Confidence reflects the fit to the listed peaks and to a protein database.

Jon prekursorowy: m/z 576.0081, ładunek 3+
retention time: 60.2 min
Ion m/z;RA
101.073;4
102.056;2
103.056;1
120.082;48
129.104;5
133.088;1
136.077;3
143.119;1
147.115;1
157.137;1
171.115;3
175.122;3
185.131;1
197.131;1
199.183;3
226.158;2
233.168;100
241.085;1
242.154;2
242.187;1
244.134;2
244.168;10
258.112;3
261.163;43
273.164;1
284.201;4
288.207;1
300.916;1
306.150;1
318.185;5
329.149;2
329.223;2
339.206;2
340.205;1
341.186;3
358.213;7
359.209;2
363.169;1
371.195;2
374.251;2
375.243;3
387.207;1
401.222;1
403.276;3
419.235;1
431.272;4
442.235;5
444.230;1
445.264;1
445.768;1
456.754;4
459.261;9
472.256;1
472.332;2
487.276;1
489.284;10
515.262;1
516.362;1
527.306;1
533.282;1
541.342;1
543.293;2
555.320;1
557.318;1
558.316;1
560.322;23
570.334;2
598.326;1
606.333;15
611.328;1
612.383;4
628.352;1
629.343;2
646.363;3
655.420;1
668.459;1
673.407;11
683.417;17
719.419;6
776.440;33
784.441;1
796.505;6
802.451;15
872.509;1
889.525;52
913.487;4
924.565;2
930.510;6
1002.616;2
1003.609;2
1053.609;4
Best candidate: LKLN(+0.98)AAAIQEIANSLR
Match confidence: 95%
Precursor mass error: +13.9 ppm | Explained intensity: 27% | Bonds covered: 12 of 15 | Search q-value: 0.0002 | From protein: Gamma-glutamyl phosphate reductase (proA, A0A9Q3XVQ5) | Position in protein: 68-83 | Order not shown by the fragments: L1-K2, L3-A5
Fragment annotation: 175.122 [y1] | 288.207 [y2] | 375.243 [y3] | 489.284 [y4] | 560.322 [y5] | 673.407 [y6] | 802.451 [y7] | 930.510 [y8] | 242.187 [b2] | 541.342 [b5] | 612.383 [b6] | 683.417 [b7] | 796.505 [b8] | 924.565 [b9] | 1053.609 [b10] | 527.306 [b10^2] | 358.213 [y3-NH3] | 472.256 [y4-NH3] | 543.293 [y5-NH3] | 784.441 [y7-H2O] | 913.487 [y8-NH3] | 456.754 [y8-H2O^2] | 655.420 [a7] | 570.334 [parent-NH3^3] | 258.112 [internal-N(+0.98)AA] | 329.149 [internal-N(+0.98)AAA] | 371.195 [internal-IQE] | 442.235 [internal-AIQE] | 101.073 [Imm-Q] | 102.056 [Imm-E]

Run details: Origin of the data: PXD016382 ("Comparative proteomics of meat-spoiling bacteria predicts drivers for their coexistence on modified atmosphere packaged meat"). Conditions of this sample: material: bacterial cells; medium: meat simulation medium; time: exponential growth phase. The protease used was trypsin. Instrument used: Q Exactive HF-X. Fragmentation used: HCD.